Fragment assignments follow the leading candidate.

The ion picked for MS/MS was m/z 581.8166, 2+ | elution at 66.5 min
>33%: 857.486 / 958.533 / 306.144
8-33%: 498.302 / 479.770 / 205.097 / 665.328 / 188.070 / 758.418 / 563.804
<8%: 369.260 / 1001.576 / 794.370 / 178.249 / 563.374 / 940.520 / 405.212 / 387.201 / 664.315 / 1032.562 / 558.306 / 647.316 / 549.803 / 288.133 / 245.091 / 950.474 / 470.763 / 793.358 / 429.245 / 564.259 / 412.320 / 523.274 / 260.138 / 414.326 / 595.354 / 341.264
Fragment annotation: 205.10 y1, 288.13 y2-H2O, 306.14 y2, 341.26 a3, 369.26 b3, 387.20 y3-H2O, 405.21 y3, 429.25 b7++, 470.76 b8-H2O++, 479.77 b8++, 498.30 b4, 595.35 b5, 647.32 y5-H2O, 665.33 y5, 758.42 b6, 794.37 y6, 857.49 b7, 940.52 b8-H2O, 958.53 b8
Peptide candidates:
  RIVEPYVTW (very high)
Mods: none; Formula: C56H83N13O14; Theoretical neutral mass: 1161.6182 Da; Source protein: Ribosomal protein uL30-like (RPL7L1, Q6DKI1); Protein positions: 141-149; Taxon: Homo sapiens; Order taken from the database: R1-V3

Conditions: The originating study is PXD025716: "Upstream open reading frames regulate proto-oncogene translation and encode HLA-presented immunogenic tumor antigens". The analysed material came from Homo sapiens. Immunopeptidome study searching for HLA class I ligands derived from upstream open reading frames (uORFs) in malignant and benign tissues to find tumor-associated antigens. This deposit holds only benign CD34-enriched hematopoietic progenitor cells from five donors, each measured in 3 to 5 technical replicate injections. Recorded for this sample: material: CD34-enriched hematopoietic progenitor cells from mobilized blood; clinical group: benign (no hematological malignancy); extract: HLA class I peptides (W6/32 immunoaffinity); method: nano-LC-MS/MS, Orbitrap Fusion Lumos, CID, positive. The spectra come from peptides that were not subjected to protease digestion. How were the ions fragmented? By CID.